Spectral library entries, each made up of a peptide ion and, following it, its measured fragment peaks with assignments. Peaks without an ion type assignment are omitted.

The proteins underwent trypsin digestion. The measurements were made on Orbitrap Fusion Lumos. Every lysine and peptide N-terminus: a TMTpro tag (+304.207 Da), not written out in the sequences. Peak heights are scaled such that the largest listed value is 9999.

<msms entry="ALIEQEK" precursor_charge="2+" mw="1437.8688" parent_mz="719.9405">
<productMz>305.21 348.26 376.25 451.32 461.34 489.33 574.42 580.36 602.42 690.41 703.46 708.42 710.93 731.46 819.45 837.46 859.52 950.54 988.56 1063.63</productMz>
<intensity>4352 2804 9135 7177 733 9999 880 3386 6908 959 706 3965 1154 5250 998 5802 3841 3243 4347 3983</intensity>
<label>"intact tag" "a1" "b1" "y1" "a2" "b2" "a3" "y2" "b3" "y3-H2O" "a4" "y3" "p-H2O 2+" "b4" "y4-H2O" "y4" "b5" "y5" "b6" "y6"</label>
</msms>
Match probability: 99%

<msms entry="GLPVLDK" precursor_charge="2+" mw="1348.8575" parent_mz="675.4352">
<productMz>305.21 362.23 447.32 451.32 475.32 566.35 671.44 679.43 784.52 875.55 899.55 988.64</productMz>
<intensity>2644 5613 3651 7867 9999 3280 2458 3474 1611 9126 4418 1510</intensity>
<label>"intact tag" "b1" "a2" "y1" "b2" "y2" "b4" "y3" "b5" "y5" "b6" "y6"</label>
</msms>
Match probability: 99%

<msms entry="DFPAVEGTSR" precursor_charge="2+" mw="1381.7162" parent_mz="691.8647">
<productMz>175.12 245.12 305.21 403.19 420.22 420.24 539.31 567.31 682.85 719.36 735.40 799.39 806.47 816.42 834.47 945.48 963.49</productMz>
<intensity>1143 526 484 371 1927 1737 484 1416 1016 304 2195 320 365 1849 1220 669 9999</intensity>
<label>"y1" "y2-NH3" "intact tag" "y4-NH3" "y4" "b1" "a2" "b2" "p-H2O 2+" "y7" "b4" "y8-NH3" "a5" "y8" "b5" "y9-H2O" "y9"</label>
</msms>
Match probability: 99%